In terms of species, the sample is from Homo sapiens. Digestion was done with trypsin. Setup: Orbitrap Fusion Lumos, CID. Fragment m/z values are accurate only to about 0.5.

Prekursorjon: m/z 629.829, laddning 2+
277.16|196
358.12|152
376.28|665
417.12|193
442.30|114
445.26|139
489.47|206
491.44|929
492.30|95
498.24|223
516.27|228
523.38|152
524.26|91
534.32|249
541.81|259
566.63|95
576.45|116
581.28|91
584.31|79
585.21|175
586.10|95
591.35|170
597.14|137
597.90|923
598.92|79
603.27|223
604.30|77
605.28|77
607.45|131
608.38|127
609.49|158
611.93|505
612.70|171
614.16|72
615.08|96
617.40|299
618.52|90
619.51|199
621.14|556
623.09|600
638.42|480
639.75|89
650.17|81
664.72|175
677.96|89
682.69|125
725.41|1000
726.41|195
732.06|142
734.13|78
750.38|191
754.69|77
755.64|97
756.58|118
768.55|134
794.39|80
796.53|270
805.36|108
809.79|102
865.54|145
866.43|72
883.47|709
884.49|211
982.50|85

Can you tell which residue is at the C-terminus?
K, lysine.

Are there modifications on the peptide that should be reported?
Yes, modified as follows: a TMT 6/10/11-plex tag on K9.

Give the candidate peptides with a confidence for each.
EFVSASFDK(+229.16) (high, 99%)

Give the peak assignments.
{"725.41": "y4", "491.44": "y2", "883.47": "y6 or b8", "376.28": "y1 or b3", "621.14": "parent-18(2+)", "638.42": "y3", "796.53": "y5", "534.32": "b5", "516.27": "b5-18", "603.27": "b6-18", "277.16": "b2", "726.41": "y4 isotope", "750.38": "b7-18", "358.12": "b3-18", "445.26": "b4-18", "768.55": "b7", "442.30": "y6(2+)", "492.30": "y2 isotope", "982.50": "y7", "604.30": "b6-18 isotope"}